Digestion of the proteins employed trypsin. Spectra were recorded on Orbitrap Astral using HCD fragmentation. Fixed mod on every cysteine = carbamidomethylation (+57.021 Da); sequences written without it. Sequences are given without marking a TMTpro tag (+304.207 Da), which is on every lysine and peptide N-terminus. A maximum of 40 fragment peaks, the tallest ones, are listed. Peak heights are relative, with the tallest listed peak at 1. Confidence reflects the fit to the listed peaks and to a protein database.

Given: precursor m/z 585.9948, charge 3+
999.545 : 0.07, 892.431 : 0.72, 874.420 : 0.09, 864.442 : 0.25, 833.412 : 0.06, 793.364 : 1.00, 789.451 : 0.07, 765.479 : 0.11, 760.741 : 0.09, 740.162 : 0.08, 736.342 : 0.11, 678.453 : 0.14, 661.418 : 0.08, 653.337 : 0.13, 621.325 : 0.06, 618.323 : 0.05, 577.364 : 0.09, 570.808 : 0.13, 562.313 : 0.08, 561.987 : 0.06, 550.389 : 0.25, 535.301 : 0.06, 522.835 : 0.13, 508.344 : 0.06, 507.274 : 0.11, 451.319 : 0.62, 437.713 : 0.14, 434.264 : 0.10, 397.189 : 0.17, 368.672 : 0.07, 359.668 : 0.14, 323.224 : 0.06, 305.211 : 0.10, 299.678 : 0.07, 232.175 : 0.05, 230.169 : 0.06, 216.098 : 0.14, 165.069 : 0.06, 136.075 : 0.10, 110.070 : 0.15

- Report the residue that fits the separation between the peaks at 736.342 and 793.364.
  The separation is 57.022, consistent with glycine (G) at residue mass 57.021.

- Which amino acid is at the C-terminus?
  That is lysine (K).

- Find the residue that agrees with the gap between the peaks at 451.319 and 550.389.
  Subtraction gives 99.070, which matches the residue mass of valine (V) (99.068).

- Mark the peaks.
  SQ internal 216.098
y1 451.319
b2 507.274
y2 550.389
y3-17 661.418
y3 678.453
b5 736.342
y4 765.479
b6 793.364
a7 864.442
b7-18 874.420
b7 892.431

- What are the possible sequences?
  SDGGDGVVSQVK
Reliability: 99%

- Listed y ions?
  y1, y2, y3 and y4.

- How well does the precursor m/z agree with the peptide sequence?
  The deviation from the calculated m/z of 585.9959 is -1.9 ppm.